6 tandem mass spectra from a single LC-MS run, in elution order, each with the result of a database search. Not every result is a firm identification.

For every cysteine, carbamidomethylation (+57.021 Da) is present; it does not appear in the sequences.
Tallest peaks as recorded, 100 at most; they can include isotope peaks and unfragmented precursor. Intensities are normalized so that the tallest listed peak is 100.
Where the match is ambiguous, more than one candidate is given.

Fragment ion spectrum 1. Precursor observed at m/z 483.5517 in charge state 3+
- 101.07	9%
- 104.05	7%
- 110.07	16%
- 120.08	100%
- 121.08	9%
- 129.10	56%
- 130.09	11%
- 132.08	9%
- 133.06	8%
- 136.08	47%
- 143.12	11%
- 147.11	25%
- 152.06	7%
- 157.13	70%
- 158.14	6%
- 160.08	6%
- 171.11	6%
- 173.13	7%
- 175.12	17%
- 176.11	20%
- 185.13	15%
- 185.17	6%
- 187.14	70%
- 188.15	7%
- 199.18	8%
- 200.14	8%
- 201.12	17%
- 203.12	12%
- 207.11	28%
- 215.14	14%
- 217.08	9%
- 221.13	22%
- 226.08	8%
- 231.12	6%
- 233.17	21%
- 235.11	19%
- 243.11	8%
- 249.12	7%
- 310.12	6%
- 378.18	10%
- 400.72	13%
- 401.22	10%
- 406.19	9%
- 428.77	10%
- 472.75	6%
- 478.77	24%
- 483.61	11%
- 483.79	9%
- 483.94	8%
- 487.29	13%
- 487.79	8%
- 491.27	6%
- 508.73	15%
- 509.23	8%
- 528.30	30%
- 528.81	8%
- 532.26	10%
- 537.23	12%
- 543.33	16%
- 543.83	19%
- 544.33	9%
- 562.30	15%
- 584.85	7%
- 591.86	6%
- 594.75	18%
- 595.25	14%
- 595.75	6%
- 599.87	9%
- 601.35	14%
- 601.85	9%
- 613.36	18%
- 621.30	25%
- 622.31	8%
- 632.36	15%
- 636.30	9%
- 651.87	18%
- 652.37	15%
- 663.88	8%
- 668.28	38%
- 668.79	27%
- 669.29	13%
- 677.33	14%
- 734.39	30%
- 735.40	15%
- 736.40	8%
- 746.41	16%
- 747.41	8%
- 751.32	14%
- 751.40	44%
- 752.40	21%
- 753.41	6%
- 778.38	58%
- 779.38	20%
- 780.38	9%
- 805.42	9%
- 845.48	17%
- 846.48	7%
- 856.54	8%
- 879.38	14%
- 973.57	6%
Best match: IFGDHQDVMACR (confident)
Chemical formula: C60H93N19O19S2; Calculated mass: 1447.6337 Da; Error: -0.3 ppm; Backbone bonds with an ion: 9 of 11; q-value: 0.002; Residues the ladder does not order: G3-D4, A10-C11
Peak identities:
y1 175.12
y3 406.19
y4 537.23
y5 636.30
y6 751.32
y7 879.38
y8^2 508.73
y10^2 594.75
y11^2 668.28
a2 233.17
int GDH 310.12
Imm-Q 101.07
Imm-M 104.05
Imm-H 110.07
Imm-F 120.08
Imm-F M+1 121.08
y8^2 M+1 509.23
y10^2 M+1 595.25
y10^2 M+2 595.75
y11^2 M+1 668.79
y11^2 M+2 669.29

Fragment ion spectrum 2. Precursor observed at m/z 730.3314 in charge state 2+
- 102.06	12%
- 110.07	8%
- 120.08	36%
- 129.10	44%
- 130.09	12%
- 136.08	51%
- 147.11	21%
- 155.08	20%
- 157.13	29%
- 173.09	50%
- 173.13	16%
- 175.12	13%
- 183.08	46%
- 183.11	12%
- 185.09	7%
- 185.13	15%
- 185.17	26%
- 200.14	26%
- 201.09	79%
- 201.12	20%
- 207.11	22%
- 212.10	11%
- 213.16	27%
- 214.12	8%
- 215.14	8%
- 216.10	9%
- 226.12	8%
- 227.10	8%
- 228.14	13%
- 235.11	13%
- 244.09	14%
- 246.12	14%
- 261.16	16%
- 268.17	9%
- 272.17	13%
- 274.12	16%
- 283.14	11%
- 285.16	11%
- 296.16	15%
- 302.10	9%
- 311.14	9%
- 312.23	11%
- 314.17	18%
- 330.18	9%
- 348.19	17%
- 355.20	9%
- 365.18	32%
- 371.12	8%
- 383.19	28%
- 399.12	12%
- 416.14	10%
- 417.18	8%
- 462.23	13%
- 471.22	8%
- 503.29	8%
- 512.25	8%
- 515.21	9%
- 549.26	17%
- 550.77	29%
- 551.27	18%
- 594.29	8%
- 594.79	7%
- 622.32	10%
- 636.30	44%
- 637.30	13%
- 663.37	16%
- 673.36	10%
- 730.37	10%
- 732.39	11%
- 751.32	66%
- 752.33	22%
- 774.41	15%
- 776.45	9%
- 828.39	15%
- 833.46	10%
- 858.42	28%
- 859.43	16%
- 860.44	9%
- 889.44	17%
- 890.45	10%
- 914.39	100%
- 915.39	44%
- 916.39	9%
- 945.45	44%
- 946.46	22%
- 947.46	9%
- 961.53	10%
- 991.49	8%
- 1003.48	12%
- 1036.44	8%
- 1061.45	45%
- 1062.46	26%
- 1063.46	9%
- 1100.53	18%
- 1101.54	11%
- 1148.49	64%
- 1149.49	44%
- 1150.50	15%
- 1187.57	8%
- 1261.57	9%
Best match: N(+0.98)GENVSPEELENK (fairly confident)
Chemical formula: C59H94N16O27; Calculated mass: 1458.6474 Da; Error: +0.6 ppm; Backbone bonds with an ion: 7 of 12; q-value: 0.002; Residues the ladder does not order: N1-E3, P7-E9, L10-E11
Peak identities:
y1 147.11
y2 261.16
y4 503.29
y7 858.42
y8 945.45
b3 302.10
b4 416.14
b5 515.21
y1-H2O 129.10
y1-NH3 130.09
b4-NH3 399.12
Imm-E 102.06
y7 M+1 859.43
y8 M+1 946.46
y8 M+2 947.46

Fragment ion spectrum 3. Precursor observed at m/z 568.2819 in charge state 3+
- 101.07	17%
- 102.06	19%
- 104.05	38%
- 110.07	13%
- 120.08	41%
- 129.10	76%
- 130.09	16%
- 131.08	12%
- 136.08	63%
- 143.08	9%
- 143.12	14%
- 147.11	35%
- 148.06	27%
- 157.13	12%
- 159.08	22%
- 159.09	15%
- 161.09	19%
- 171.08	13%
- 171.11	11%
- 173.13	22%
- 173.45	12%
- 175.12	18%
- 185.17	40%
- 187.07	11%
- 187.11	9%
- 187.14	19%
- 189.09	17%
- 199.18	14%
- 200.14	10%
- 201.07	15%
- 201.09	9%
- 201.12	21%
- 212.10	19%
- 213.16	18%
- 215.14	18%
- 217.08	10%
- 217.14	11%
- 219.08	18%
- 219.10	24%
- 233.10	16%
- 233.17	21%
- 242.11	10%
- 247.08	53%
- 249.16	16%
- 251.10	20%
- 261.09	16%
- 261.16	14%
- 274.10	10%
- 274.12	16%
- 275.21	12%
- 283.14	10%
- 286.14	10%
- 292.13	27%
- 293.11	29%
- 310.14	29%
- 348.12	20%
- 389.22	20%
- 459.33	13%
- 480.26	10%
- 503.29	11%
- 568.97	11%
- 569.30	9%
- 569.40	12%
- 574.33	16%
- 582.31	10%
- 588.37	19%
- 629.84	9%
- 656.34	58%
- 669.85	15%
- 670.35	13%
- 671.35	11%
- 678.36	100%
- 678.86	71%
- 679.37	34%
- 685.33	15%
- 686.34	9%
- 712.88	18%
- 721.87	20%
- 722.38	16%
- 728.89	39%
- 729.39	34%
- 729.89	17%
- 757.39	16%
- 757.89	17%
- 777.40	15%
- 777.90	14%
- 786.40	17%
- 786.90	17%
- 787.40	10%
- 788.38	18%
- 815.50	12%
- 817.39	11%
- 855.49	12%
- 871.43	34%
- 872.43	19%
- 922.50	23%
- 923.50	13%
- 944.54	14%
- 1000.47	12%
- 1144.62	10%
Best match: no reliable match

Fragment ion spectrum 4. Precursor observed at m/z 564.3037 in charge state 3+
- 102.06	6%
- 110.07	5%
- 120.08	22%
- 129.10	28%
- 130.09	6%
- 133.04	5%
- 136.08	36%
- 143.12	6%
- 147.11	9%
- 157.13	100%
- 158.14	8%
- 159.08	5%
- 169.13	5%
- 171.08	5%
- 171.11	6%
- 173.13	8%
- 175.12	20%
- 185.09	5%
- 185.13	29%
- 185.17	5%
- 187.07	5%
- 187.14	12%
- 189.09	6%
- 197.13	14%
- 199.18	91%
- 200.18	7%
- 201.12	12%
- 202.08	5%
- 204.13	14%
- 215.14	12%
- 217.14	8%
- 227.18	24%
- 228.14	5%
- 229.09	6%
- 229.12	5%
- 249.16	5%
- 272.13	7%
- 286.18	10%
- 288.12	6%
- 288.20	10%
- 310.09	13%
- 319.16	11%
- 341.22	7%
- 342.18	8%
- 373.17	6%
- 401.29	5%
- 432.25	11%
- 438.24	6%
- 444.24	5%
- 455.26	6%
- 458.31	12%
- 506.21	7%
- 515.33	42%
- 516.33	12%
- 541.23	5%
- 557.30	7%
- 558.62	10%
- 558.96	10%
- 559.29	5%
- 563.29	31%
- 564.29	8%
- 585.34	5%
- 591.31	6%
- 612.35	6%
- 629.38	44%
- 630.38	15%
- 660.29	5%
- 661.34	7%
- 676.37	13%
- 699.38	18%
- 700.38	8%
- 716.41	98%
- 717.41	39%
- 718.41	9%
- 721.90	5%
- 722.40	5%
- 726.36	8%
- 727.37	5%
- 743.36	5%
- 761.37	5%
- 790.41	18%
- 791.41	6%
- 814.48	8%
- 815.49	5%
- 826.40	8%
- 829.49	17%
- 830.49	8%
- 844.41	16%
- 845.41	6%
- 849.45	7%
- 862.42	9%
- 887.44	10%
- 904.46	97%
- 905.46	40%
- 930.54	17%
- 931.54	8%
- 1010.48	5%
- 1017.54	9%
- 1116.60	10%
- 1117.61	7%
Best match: AITATTGENLSNGGLIR isolated at M+3 (tentative) / AITATTGEN(+0.98)LSNGGLIR isolated at M+2 (doubtful)
A deamidated peptide is hard to tell from a heavier isotope of the unmodified one.
Peak identities for the leading candidate:
y1 175.12
y2 288.20
y3 401.29
y4 458.31
y5 515.33
y6 629.38
y7 716.41
y8 829.49
b2 185.13
b3 286.18
y6-NH3 612.35
y7-NH3 699.38
a2 157.13
precursor-H2O^3 557.30
int GGL 228.14
int NGG 229.09
int TGE 288.12
int GGLI 341.22
int NGGL 342.18
Imm-E 102.06
a2 M+1 158.14
y5 M+1 516.33
y6 M+1 630.38
y7-NH3 M+1 700.38
y7 M+1 717.41
y7 M+2 718.41
y8 M+1 830.49

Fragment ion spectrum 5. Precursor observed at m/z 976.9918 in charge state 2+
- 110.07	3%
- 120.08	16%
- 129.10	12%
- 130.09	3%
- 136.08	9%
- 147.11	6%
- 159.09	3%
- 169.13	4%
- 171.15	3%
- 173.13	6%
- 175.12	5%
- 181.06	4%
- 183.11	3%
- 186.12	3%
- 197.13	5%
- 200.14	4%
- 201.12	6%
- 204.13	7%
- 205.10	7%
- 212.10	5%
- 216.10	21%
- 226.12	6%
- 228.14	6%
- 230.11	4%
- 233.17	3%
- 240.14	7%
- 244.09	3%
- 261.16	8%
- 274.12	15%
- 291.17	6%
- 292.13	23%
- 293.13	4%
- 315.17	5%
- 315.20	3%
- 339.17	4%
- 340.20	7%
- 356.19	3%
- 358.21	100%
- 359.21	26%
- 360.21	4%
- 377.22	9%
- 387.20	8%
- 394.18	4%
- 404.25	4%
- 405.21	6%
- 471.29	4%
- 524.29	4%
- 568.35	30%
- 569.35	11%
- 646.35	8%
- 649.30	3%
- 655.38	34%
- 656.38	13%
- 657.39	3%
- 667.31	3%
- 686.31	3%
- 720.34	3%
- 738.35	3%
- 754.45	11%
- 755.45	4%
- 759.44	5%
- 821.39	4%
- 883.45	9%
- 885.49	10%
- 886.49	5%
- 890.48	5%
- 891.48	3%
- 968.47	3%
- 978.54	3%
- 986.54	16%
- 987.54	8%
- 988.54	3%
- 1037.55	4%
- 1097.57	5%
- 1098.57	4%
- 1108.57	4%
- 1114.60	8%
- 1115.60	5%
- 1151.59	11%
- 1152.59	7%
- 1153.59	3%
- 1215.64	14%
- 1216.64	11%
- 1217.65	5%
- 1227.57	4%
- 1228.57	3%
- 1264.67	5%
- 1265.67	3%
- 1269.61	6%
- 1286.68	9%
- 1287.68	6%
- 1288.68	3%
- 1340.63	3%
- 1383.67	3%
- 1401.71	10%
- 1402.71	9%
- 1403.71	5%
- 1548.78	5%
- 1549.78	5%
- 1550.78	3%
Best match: SQVDQQINFMINQLGSK isolated at M+3 (confident)
Chemical formula: C83H136N24O28S; Calculated mass: 1948.9677 Da; Backbone bonds with an ion: 11 of 16; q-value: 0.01; Residues the ladder does not order: S1-Q2, D4-Q6, N12-Q13, G15-S16
Peak identities:
y1 147.11
y3 291.17
y4 404.25
y6 646.35
y7 759.44
y8 890.48
y9 1037.55
y10 1151.59
y11 1264.67
b2 216.10
b3 315.17
b6 686.31
y1-H2O 129.10
y1-NH3 130.09
Imm-F 120.08
y8 M+1 891.48
y10 M+1 1152.59
y10 M+2 1153.59
y11 M+1 1265.67

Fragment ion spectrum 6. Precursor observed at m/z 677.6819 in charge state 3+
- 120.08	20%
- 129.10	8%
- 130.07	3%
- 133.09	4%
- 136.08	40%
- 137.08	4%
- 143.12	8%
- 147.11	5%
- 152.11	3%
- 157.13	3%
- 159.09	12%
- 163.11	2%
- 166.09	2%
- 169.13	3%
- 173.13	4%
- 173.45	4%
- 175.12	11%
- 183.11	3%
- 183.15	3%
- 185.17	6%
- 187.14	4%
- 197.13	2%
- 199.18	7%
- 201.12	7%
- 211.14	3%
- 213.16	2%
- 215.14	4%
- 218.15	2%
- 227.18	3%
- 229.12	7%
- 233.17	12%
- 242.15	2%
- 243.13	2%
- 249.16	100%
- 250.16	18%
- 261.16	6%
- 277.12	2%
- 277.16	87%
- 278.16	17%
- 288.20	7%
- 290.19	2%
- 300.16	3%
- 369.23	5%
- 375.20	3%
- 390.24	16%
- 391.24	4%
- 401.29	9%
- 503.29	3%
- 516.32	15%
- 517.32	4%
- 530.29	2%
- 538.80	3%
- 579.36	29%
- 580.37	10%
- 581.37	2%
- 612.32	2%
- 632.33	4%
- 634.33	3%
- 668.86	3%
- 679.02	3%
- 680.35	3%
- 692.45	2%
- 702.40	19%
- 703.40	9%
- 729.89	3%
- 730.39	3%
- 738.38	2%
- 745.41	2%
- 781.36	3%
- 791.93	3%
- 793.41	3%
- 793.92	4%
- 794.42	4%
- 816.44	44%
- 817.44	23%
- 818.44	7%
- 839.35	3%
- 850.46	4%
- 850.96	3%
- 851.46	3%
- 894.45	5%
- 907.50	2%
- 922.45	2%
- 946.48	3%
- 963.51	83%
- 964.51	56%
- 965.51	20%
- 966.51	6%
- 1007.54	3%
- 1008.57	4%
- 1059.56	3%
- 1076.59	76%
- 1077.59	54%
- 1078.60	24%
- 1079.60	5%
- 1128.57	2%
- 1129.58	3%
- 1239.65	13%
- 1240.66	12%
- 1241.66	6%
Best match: SNLASM(+15.99)GIYIFNWDILR isolated at M+2 (fairly confident) / SLNASM(+15.99)GIYIFNWDILR isolated at M+2 (doubtful)
The order of two neighbouring residues is in doubt.
Chemical formula: C93H141N23O26S; Calculated mass: 2028.0139 Da; Backbone bonds with an ion: 9 of 16; Residues the ladder does not order: S1-I8
Peak identities for the leading candidate:
y1 175.12
y2 288.20
y3 401.29
y4 516.32
y5 702.40
y6 816.44
y7 963.51
y8 1076.59
y8^2 538.80
y9 1239.65
y7-NH3 946.48
y8-NH3 1059.56
y8-NH3^2 530.29
int IL-CO 199.18
int DI-CO 201.12
int IL 227.18
int DI 229.12
int IF-CO 233.17
int IY-CO 249.16
int IF 261.16
int IY 277.16
int IFN 375.20
int IYI 390.24
Imm-F 120.08
Imm-Y 136.08
Imm-W 159.09
Imm-Y M+1 137.08
int IY-CO M+1 250.16
int IY M+1 278.16
int IYI M+1 391.24
y4 M+1 517.32
y5 M+1 703.40
y6 M+1 817.44
y6 M+2 818.44
y7 M+1 964.51
y7 M+2 965.51
y7 M+3 966.51
y8 M+1 1077.59
y8 M+2 1078.60
y8 M+3 1079.60
y9 M+1 1240.66
y9 M+2 1241.66

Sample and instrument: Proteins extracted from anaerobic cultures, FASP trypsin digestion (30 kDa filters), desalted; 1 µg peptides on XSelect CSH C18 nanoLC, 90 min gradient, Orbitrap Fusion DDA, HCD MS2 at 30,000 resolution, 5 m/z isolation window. The sample: organism: mouse cecal microbiota; treatment: 100% U-13C glucose labelling; medium: deoxygenated M9 medium with 0.3 g/L sodium thioglycolate; setting: anaerobic incubation. The protease used was trypsin. Fragmentation: HCD; instrument: Orbitrap Fusion Lumos.